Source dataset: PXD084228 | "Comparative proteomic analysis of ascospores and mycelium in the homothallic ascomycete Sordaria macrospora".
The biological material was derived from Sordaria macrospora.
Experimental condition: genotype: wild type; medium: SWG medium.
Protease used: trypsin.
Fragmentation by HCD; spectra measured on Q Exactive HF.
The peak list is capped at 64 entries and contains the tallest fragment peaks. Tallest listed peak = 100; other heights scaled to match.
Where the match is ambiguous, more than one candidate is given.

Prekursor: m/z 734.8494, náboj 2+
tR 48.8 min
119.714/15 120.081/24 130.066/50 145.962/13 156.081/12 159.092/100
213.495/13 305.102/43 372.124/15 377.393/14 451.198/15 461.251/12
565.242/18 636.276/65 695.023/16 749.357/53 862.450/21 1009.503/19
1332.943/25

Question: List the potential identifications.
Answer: WSDAFLIANC(+57.02)GSK
Confidence in the match: near certain

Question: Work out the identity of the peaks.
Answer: 120.081: immonium F | 159.092: immonium W | 451.198: y4 | 565.242: y5 | 636.276: y6 | 749.357: y7 | 862.450: y8 | 1009.503: y9